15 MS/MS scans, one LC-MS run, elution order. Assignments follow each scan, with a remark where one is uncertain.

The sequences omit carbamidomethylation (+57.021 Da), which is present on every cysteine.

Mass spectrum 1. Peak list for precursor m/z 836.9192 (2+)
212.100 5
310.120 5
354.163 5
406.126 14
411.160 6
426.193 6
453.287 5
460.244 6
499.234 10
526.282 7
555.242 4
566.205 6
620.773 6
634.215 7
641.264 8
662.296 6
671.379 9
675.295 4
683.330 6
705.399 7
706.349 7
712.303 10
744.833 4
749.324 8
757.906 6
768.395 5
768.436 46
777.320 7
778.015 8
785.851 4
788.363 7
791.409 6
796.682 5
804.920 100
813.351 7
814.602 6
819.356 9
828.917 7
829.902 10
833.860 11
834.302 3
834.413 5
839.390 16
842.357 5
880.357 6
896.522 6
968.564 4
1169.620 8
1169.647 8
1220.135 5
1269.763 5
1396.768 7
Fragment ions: 406.126: b3; 555.242: b5-CH4SO; 671.379: y6; 768.436: y7; 777.320: b7; 804.920: parent-CH4SO++; 896.522: y8; 1396.768: y13
Proposed peptide: M(ox)EEVNSAKPTPALNR (90%)
Elemental formula: C69H117N21O25S | Monoisotopic mass: 1671.8250 Da

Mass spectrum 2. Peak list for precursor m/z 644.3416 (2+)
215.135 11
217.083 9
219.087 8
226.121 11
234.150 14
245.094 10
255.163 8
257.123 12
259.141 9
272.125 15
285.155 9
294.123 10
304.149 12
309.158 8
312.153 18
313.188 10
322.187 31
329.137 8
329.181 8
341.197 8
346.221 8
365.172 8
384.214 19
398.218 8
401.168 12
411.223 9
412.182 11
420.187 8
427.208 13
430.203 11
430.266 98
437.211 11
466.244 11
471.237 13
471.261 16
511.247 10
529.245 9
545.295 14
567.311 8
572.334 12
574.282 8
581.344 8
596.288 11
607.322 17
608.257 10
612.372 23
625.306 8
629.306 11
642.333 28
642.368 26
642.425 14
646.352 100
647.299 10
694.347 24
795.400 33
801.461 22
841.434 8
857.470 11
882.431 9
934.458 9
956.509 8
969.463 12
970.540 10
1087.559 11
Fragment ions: none made
Proposed peptide: not identified

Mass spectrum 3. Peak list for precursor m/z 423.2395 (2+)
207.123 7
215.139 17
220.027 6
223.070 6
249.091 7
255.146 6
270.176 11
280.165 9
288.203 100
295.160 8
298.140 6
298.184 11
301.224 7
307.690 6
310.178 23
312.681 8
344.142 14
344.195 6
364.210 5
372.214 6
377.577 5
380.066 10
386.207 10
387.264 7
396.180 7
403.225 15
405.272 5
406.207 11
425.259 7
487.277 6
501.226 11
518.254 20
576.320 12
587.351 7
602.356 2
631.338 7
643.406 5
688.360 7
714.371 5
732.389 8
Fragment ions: 215.139: b2; 288.203: y2; 344.142: IDD internal; 386.207: y3-NH3; 403.225: y3; 501.226: y4-NH3; 518.254: y4; 631.338: y5; 714.371: y6-H2O; 732.389: y6
Proposed peptide: ITIDDLR (90%)
Elemental formula: C36H64N10O13 | Monoisotopic mass: 844.4654 Da

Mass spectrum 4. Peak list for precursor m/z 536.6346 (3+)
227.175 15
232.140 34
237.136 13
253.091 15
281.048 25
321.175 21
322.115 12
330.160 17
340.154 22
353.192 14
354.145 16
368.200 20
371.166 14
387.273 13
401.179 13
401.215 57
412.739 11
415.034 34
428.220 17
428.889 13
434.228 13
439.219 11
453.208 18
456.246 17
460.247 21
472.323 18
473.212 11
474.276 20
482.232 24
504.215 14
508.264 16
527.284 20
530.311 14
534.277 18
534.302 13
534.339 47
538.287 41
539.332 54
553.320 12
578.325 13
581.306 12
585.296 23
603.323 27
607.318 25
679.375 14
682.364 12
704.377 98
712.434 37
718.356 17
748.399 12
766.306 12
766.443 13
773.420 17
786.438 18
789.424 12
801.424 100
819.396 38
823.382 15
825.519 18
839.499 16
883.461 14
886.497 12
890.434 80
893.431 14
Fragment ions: none made
Proposed peptide: unassigned

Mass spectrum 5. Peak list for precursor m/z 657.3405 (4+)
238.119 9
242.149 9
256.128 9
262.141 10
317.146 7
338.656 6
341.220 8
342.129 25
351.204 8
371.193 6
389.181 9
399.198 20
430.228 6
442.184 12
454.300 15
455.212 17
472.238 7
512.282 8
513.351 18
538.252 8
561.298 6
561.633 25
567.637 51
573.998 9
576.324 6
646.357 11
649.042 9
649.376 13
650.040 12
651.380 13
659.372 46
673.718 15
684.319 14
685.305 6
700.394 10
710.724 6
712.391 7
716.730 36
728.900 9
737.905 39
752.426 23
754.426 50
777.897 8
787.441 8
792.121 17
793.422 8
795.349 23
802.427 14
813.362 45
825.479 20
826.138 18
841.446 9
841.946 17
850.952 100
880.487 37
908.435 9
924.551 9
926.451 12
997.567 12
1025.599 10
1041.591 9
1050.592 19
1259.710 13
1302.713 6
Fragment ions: 238.119: GTP-H2O internal; 242.149: b2; 256.128: GTP internal; 262.141: y2; 342.129: PDE internal; 371.193: b3; 399.198: y3; 455.212: b4-NH3; 472.238: b4; 512.282: y4; 567.637: y16+++; 684.319: b6; 700.394: y13-H2O++; 728.900: y14-H2O++; 737.905: y14++; 793.422: y15-H2O++; 795.349: b7-H2O; 802.427: y15++; 813.362: b7; 825.479: y7; 841.946: y16-H2O++; 850.952: y16++; 908.435: b8-H2O; 924.551: y8; 926.451: b8; 1025.599: y9; 1259.710: y11
Proposed peptide: LQETPDEIPEGGTPHTVSLLLHDK (99%)
Elemental formula: C115H184N30O40 | Monoisotopic mass: 2625.3286 Da

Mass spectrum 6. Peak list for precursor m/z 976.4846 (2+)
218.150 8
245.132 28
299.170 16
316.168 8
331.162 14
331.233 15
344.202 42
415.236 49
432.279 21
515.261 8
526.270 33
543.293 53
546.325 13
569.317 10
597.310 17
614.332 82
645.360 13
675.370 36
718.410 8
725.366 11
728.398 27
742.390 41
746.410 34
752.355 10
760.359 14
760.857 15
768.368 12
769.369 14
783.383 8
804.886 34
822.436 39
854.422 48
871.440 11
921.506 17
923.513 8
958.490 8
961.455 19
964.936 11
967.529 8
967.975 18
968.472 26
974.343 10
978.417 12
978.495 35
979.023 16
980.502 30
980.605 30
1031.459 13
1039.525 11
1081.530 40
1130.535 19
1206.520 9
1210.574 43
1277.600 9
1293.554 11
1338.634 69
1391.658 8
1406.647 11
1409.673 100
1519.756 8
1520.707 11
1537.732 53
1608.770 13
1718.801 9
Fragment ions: 218.150: y2; 245.132: b2; 299.170: VAQ internal; 331.233: y3; 344.202: b3; 415.236: b4; 432.279: y4; 526.270: b5-NH3; 543.293: b5; 546.325: y5; 597.310: b6-NH3; 614.332: b6; 675.370: y6; 725.366: b7-NH3; 742.390: b7; 760.359: y13-H2O++; 760.857: y13-NH3++; 769.369: y13++; 804.886: y14++; 822.436: y7; 854.422: y15++; 871.440: b8; 921.506: y8; 967.975: parent-NH3++; 968.472: parent-NH3++ isotope; 1031.459: b9; 1081.530: y9; 1130.535: b10; 1210.574: y10; 1277.600: b11; 1338.634: y11; 1391.658: y12-H2O; 1406.647: b12; 1409.673: y12; 1537.732: y13; 1608.770: y14
Proposed peptide: LMVAQAQECVFENTIAK (99%)
Elemental formula: C84H138N22O27S2 | Monoisotopic mass: 1950.9543 Da

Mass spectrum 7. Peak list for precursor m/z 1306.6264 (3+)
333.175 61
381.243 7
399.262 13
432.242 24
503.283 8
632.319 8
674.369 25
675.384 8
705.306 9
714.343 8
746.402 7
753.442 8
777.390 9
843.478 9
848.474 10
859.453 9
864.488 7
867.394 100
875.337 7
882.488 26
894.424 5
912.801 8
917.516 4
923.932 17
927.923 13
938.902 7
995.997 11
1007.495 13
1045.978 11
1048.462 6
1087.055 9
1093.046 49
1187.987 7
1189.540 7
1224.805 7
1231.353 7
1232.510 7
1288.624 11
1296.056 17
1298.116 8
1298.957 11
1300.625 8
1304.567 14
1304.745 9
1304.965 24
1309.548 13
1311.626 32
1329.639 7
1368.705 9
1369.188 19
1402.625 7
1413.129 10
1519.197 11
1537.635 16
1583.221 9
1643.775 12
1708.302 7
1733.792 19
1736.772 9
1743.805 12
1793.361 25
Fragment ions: 333.175: y3; 381.243: b4-H2O; 399.262: b4; 432.242: y4; 503.283: y5; 632.319: y6; 753.442: b8; 859.453: y8; 864.488: b9-H2O; 867.394: y17++; 882.488: b9; 923.932: y18++; 1045.978: y20++; 1189.540: y23++; 1296.056: y25-NH3++; 1300.625: parent-H2O+++; 1304.567: y25++; 1329.639: y13-H2O; 1583.221: y30++; 1733.792: y17
Proposed peptide: ILTAPASVEPIAM(ox)ETSSIDELPSSDSNATDNIEAVGEK (90%)
Elemental formula: C164H269N41O67S | Monoisotopic mass: 3916.8623 Da

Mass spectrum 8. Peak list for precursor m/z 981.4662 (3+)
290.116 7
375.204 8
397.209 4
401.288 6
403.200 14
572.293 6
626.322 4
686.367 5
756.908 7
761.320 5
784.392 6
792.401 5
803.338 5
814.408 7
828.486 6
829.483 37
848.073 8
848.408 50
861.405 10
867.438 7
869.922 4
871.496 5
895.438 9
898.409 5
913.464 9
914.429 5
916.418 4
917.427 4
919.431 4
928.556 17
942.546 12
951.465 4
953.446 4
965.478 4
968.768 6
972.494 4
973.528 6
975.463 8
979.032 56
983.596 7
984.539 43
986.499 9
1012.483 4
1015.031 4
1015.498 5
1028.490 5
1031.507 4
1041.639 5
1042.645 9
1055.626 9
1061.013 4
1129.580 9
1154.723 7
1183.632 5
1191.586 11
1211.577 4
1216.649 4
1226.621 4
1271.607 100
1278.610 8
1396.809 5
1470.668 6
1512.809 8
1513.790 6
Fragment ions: none made
Proposed peptide: no reliable match

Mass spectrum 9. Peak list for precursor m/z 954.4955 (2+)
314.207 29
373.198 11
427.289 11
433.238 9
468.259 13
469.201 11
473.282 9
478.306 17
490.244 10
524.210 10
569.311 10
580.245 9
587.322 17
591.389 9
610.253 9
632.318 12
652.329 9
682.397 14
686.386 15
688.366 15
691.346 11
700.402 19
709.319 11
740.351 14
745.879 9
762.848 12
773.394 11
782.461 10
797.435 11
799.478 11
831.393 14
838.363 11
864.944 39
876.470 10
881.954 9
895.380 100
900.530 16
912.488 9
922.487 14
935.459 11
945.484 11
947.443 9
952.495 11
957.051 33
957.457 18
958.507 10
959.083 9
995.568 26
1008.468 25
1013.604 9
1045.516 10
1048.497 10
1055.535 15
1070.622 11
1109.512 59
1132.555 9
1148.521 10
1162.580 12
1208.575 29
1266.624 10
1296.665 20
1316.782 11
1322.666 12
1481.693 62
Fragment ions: 314.207: b3; 427.289: b4; 433.238: y4; 569.311: b5-H2O; 587.322: b5; 652.329: y12-H2O++; 682.397: b6-H2O; 700.402: b6; 709.319: y6; 799.478: b7; 838.363: y7; 895.380: y8; 900.530: b8; 945.484: parent-H2O++; 1008.468: y9; 1013.604: b9; 1045.516: y10-CH4SO; 1070.622: b10; 1109.512: y10; 1208.575: y11; 1481.693: y13
Proposed peptide: SLLICLVTLGEM(ox)ESAQK (99%)
Elemental formula: C81H142N20O28S2 | Monoisotopic mass: 1906.9744 Da

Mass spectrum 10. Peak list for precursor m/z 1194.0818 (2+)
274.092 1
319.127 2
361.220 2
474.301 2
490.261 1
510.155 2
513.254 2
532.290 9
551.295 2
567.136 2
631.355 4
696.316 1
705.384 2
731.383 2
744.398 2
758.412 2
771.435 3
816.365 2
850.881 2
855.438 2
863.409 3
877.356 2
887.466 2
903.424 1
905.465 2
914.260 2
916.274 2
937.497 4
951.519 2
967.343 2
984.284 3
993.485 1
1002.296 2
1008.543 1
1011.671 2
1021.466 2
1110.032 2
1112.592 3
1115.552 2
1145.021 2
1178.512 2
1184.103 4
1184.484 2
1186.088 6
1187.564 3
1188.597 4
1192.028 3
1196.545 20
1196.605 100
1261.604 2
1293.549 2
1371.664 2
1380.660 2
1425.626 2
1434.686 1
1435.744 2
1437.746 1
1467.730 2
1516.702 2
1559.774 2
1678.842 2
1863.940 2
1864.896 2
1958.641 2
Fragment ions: none made
Proposed peptide: not identified

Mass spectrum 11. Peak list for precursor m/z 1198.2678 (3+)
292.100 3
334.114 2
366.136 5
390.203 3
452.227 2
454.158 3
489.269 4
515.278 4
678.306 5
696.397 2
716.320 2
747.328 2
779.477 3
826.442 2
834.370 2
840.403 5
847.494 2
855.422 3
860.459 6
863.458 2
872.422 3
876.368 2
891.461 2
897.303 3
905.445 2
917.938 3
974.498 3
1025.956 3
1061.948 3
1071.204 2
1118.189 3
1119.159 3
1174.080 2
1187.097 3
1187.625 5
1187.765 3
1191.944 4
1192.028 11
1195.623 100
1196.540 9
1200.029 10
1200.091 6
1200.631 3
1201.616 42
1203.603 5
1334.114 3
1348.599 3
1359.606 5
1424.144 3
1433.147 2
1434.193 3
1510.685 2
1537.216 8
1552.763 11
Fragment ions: 390.203: b3; 452.227: y4; 489.269: b4; 860.459: y8; 974.498: y9; 1187.097: b21-NH3++; 1203.603: y11; 1552.763: y28++
Proposed peptide: ELFVPELSETISAHPNFM(ox)LFATQNPPTLYGGR (60%)

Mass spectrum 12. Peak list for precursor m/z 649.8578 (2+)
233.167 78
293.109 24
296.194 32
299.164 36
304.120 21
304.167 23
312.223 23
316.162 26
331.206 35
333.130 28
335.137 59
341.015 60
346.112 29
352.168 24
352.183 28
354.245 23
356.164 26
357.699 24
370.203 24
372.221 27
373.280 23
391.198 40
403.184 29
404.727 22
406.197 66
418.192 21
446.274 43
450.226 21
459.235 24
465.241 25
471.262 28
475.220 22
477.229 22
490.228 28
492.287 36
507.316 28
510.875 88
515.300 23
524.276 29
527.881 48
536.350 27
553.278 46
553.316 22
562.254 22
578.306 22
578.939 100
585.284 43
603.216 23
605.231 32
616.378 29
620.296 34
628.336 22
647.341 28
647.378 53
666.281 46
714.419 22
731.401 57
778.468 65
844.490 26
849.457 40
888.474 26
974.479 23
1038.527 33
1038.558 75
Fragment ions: 233.167: a2; 373.280: y3; 536.350: y4; 647.378: y5-H2O; 778.468: y6; 1038.558: y8
Proposed peptide: FIEMLEYILK (75%)

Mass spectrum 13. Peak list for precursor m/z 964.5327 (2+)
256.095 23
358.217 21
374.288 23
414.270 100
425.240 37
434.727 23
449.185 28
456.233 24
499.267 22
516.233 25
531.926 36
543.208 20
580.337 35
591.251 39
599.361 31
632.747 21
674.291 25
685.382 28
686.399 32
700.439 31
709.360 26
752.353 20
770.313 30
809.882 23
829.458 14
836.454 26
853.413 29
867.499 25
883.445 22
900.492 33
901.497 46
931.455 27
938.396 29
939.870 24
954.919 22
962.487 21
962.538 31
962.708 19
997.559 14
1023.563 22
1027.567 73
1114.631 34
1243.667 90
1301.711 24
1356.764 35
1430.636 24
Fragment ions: 414.270: y4; 599.361: y6; 685.382: b6; 829.458: y8; 900.492: y9; 1114.631: y11; 1243.667: y12; 1356.764: y13
Proposed peptide: DVPFLIELTAMVGQPGLK (90%)
Elemental formula: C89H146N20O25S | Monoisotopic mass: 1927.0489 Da

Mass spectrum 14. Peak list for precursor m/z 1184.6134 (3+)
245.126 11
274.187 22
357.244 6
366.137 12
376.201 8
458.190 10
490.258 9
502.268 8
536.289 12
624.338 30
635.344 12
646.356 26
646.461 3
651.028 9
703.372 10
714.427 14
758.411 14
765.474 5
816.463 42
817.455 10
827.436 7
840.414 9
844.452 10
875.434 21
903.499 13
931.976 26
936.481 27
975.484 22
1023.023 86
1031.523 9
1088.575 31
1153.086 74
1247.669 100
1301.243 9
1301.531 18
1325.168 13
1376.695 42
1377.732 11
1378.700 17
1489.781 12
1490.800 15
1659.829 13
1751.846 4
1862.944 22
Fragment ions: 274.187: y2; 536.289: y4; 624.338: y11++; 635.344: y5; 646.356: b7; 703.372: b8; 816.463: b9; 903.499: b10; 936.481: y8; 1247.669: y11; 1325.168: y25++; 1376.695: y12; 1489.781: y13; 1862.944: b20
Proposed peptide: YGAALAVGISCAGTGLSEAISLLEPLTSDVVDFVR (90%)
Elemental formula: C157H255N39O52S | Monoisotopic mass: 3550.8229 Da

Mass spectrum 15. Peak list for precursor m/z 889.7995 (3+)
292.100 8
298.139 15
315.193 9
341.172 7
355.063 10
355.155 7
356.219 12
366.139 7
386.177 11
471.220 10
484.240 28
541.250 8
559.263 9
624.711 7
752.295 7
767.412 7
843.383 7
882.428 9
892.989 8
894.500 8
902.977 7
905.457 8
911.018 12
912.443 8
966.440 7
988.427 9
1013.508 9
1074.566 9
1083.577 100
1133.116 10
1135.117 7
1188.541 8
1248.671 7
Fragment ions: none made
Proposed peptide: no reliable match

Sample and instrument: The analysed material came from Arabidopsis thaliana. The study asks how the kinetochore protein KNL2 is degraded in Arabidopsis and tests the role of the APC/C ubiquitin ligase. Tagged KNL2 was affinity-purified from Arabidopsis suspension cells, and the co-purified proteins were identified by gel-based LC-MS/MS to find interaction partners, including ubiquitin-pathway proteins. GS-tagged KNL2 was affinity-purified on IgG magnetic beads from PSB-D cell extracts, separated by SDS-PAGE, and the gel lanes were sliced and digested in-gel with trypsin. Peptides were run on a C18 nanoLC coupled to a maXis plus UHR-QTOF with DDA and CID. Proteolysis was carried out with trypsin. The data come from maXis.